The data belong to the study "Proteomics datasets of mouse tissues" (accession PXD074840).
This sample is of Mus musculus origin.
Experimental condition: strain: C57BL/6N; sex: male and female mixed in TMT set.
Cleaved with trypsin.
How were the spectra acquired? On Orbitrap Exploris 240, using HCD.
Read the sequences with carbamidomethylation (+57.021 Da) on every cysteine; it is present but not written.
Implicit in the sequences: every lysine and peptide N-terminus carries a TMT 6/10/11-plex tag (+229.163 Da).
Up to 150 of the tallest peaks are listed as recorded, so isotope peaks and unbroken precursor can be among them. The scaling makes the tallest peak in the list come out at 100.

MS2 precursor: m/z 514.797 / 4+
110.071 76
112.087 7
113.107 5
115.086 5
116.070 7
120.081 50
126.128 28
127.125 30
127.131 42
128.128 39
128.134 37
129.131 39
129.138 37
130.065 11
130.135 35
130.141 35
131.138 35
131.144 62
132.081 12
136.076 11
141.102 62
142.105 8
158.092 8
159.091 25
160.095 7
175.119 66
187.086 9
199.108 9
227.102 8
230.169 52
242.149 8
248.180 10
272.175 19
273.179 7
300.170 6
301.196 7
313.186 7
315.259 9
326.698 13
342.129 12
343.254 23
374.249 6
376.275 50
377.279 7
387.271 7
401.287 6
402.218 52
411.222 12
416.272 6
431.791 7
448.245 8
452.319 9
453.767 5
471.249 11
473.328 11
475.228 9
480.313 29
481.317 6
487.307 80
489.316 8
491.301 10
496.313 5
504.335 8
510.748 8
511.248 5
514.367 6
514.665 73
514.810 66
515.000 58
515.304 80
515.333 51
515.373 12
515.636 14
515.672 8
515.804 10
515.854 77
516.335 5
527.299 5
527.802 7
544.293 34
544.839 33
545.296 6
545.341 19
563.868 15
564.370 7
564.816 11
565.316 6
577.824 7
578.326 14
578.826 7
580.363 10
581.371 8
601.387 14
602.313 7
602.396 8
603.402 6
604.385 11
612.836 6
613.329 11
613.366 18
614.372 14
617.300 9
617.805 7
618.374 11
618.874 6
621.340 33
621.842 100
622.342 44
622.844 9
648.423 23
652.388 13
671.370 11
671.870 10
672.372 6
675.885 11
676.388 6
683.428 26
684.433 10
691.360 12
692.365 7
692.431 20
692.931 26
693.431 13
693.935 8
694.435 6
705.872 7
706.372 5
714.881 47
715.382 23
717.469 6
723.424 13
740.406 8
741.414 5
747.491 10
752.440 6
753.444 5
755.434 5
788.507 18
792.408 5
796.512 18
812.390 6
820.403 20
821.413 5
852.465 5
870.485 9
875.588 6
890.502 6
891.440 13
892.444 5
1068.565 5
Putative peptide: LHPEDFPEKEK
Reliability: 0.99
Modifications: only the fixed ones | Calculated mass: 2055.1609 Da | Explained intensity: 36% | Bond coverage: 9 of 10 | Organism: Mus musculus | Precursor neutral mass: 2055.159 Da | Stretches of unproven order: K9-E10
Assigned peaks: 376.275 (y1); 431.791 (y3²⁺); 496.313 (y4²⁺); 544.839 (y5²⁺); 618.374 (y6²⁺); 675.885 (y7²⁺); 740.406 (y8²⁺); 343.254 (b1); 480.313 (b2); 411.222 (b5²⁺); 487.307 (y2-H2O); 402.218 (b5-H2O²⁺); 315.259 (a1); 452.319 (a2); 342.129 (PED internal); 110.071 (Imm-H); 120.081 (Imm-F); 230.169 (intact tag); 126.128 (tag reporter); 127.125 (tag reporter); 127.131 (tag reporter); 128.128 (tag reporter); 128.134 (tag reporter); 129.131 (tag reporter); 129.138 (tag reporter); 130.135 (tag reporter); 130.141 (tag reporter); 131.138 (tag reporter); 131.144 (tag reporter); 377.279 (y1 M+1); 481.317 (b2 M+1); 545.341 (y5²⁺ M+1); 618.874 (y6²⁺ M+1); 676.388 (y7²⁺ M+1)